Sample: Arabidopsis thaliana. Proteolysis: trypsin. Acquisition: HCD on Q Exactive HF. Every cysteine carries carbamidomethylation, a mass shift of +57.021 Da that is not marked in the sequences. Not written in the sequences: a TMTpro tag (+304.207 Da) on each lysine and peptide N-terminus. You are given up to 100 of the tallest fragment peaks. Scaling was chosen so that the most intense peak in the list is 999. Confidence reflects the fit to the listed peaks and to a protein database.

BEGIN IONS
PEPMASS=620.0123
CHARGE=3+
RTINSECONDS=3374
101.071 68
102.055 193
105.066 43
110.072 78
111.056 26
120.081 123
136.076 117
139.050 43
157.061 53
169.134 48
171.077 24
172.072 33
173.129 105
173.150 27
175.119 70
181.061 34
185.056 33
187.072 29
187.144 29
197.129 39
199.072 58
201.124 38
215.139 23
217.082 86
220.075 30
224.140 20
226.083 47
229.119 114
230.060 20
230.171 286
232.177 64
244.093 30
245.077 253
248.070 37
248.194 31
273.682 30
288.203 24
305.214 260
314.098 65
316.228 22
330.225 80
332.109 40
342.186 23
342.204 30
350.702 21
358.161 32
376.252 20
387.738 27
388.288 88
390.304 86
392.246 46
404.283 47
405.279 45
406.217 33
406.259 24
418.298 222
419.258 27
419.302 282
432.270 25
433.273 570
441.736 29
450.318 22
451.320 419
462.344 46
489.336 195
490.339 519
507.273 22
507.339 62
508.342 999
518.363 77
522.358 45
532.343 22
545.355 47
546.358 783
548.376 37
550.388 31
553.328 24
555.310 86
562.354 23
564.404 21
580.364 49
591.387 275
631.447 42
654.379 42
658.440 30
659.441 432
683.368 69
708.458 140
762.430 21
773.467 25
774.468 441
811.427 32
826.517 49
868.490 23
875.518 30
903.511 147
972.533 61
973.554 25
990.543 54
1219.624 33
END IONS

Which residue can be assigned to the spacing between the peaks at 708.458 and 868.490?
Here the gap is 160.032, a match for cysteine (C) with carbamidomethylation with its residue mass of 160.031.

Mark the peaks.
101.071: imm Q | 102.055: imm E | 173.129: internal SL-CO | 199.072: internal ES-H2O | 201.124: internal SL | 217.082: internal ES | 220.075: internal SC-CO | 229.119: internal ID | 230.060: internal SC-H2O | 245.077: internal DE | 248.070: internal SC | 305.214: cleaved tag | 314.098: internal DES-H2O | 332.109: internal DES | 342.204: internal IID | 358.161: internal IDE | 405.279: a(1) | 433.273: b(1) | 451.320: y(1) | 508.342: y(2) | 518.363: a(2) | 546.358: b(2) | 631.447: a(3) | 659.441: b(3) | 708.458: y(4) | 774.468: b(4) | 868.490: y(5) | 875.518: a(5) | 903.511: b(5) | 972.533: b(6)-H2O | 990.543: b(6)

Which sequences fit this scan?
QIIDESCSLGK (prob. 0.99)

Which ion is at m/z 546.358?
The ion b(2) gives the peak at m/z 546.358; it corresponds to the first 2 residues (QI), charge 1+.

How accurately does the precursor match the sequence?
m/z (calc) = 620.0127; error = -0.7 ppm.

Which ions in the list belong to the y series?
y1, y2, y4 and y5.

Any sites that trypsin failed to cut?
It has none.